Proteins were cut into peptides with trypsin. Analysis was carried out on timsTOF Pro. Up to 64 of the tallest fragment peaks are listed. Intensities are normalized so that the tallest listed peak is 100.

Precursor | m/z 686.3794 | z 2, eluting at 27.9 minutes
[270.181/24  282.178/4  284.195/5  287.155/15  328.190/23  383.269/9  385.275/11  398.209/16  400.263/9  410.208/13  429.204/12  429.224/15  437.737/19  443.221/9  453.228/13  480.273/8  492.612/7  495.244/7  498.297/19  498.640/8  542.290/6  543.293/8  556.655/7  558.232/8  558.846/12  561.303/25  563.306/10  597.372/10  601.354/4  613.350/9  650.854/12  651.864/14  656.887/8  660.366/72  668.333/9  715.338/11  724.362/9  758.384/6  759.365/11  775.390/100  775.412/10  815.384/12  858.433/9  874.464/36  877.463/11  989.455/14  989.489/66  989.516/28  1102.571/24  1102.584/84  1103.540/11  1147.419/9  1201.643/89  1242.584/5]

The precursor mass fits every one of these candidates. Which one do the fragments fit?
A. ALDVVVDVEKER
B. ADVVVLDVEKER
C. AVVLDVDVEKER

Choose C, AVVLDVDVEKER. Totals of matched b and y ions: 8 for A, 5 for B and 14 for C.

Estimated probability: 0.99
Fragment ions: b3 = 270.18 | b4 = 383.27 | y7-NH3++ = 429.22 | y7++ = 437.74 | b5-H2O = 480.27 | y8++ = 495.24 | b5 = 498.30 | y4-H2O = 543.29 | y4 = 561.30 | b6 = 597.37 | y11++ = 650.85 | y5 = 660.37 | y6 = 775.39 | y7 = 874.46 | y8 = 989.49 | y9 = 1102.57 | y10 = 1201.64